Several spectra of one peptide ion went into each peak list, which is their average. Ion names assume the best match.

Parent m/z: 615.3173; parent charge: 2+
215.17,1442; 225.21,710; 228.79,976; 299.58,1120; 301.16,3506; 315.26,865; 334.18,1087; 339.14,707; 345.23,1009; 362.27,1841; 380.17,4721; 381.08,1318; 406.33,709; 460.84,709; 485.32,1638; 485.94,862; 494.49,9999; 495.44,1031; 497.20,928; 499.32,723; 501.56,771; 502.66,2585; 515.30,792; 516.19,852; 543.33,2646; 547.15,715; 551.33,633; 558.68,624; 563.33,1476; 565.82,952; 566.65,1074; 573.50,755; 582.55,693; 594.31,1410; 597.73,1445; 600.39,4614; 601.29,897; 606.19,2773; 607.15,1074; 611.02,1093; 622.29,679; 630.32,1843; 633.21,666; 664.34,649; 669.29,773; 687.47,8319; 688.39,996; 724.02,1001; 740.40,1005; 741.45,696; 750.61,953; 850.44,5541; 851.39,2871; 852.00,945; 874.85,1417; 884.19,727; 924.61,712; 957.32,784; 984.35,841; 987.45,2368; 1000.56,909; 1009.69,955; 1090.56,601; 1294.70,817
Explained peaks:
345.23 y3
600.39 y6
301.16 y6^2+
687.47 y7
850.44 y8
987.45 y9
494.49 y9^2+
380.17 b3
543.33 b4
630.32 b5
669.29 y7-18
225.21 b2-18
362.27 b3-18
215.17 a2
515.30 a4
485.32 y5-18 or y9-18^2+
606.19 p-18^2+
381.08 b3 M+1
601.29 y6 M+1
688.39 y7 M+1
851.39 y8 M+1
What it could be:
1. ELHYSPSAVAR (very high, 99%)
Elemental formula: C54H84N16O17
Calculated monoisotopic mass: 1228.6200 Da
Bonds covered: 5 of 10
From protein: HTH-type transcriptional repressor PurR (purR, P0ACP7)
Location: 42-52
Organism: Escherichia coli
Stretches of unproven order: E1-L2, P6-A8, V9-R11

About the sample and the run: The sample originates from Escherichia coli. Fragmentation by HCD. Fragments were measured at unit resolution, so match them within 0.5 m/z.